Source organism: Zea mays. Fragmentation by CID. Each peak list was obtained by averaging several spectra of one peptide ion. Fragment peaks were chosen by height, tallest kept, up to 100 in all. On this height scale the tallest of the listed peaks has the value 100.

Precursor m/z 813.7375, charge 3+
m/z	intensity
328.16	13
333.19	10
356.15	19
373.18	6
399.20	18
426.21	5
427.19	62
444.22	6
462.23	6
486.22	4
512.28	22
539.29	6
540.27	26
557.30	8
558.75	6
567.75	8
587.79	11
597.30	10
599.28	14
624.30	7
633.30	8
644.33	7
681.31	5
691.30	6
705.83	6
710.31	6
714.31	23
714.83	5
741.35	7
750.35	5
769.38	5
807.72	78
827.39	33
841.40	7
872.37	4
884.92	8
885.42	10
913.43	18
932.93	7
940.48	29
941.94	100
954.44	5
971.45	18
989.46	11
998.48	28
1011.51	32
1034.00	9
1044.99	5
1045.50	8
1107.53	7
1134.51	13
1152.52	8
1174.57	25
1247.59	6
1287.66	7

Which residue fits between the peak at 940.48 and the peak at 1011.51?
Peak-to-peak difference 71.03; matches alanine (A), residue mass 71.04.

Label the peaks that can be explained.
333.19,y2
356.15,b3-NH3
373.18,b3
426.21,b4-H2O
427.19,b4-NH3
444.22,b4
462.23,y3
539.29,b5-H2O
540.27,b5-NH3
557.30,b5
587.79,y9++
597.30,b6-NH3
599.28,y4
644.33,y10++
714.31,y5
741.35,b8-NH3
769.38,y12++
807.72,precursor-H2O+++
827.39,y6
841.40,y14++
884.92,y15++
885.42,y15++ isotope
913.43,y16++
932.93,y17-H2O++
940.48,y7
941.94,y17++
971.45,b11-H2O
989.46,b11
998.48,y18++
1011.51,y8
1034.00,y19++
1044.99,b20-H2O++
1045.50,b20-H2O++ isotope
1107.53,y20++
1134.51,b12-H2O
1152.52,b12
1174.57,y9
1247.59,b13-H2O
1287.66,y10

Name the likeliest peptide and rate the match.
QPFAIGGSGSSYLYALLDHEWK
ID confidence: 99%
Lower-ranked matches: nothing close